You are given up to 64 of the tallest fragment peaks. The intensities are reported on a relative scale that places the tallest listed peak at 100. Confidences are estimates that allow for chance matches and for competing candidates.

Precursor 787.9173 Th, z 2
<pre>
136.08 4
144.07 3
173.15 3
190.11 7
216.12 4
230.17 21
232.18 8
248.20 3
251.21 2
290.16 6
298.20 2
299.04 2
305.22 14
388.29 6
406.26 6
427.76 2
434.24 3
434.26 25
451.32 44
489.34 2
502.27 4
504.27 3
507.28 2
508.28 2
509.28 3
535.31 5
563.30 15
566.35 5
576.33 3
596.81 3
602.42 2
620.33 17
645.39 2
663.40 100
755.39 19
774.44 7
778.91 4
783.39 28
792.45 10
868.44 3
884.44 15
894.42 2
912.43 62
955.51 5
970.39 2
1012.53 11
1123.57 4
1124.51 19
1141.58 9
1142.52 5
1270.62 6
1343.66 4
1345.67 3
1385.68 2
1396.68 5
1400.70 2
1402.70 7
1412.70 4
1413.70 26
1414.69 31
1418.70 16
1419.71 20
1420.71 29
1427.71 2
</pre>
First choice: [TMTpro]-EEGYEPDK[TMTpro]
Confidence in the match: high, 99%
Next best: none
Mods: a TMTpro tag on the N-terminus and a TMTpro tag on K8
Calculated monoisotopic mass: 1573.8121 Da
Mass error: +5.0 ppm
Explained intensity: 62%
Backbone bonds with an ion: 7 of 7
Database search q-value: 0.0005
From protein: Microtubule-associated protein 1B (Map1b, P14873)
Position in protein: 1028-1035
Organism: Mus musculus
Order taken from the database: none
Labelled peaks:
| m/z | ion |
|---|---|
| 663.40 | y3 |
| 912.43 | b5 |
| 451.32 | y1 |
| 783.39 | b4 |
| 434.26 | b1 |
| 1124.51 | b7 |
| 755.39 | a4 |
| 620.33 | b3 |
| 563.30 | b2 |
| 884.44 | a5 |
| 305.22 | whole tag |
| 1012.53 | y6 |
| 792.45 | y4 |
| 1141.58 | y7 |
| 774.44 | y4-H2O |
| 406.26 | a1 |
| 535.31 | a2 |
| 566.35 | y2 |
| 955.51 | y5 |
| 136.08 | imm(Y) |
| 1123.57 | y7-H2O |
| 778.91 | precursor-H2O^2 |
| 894.42 | b5-H2O |
| 645.39 | y3-H2O |

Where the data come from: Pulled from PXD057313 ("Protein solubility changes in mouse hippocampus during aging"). The sample was obtained from Mus musculus. Recorded for this sample: run type: fraction series; material: hippocampus; fraction: 15. The digestion used trypsin. The spectra come from Orbitrap Exploris 480, and fragmentation was by HCD.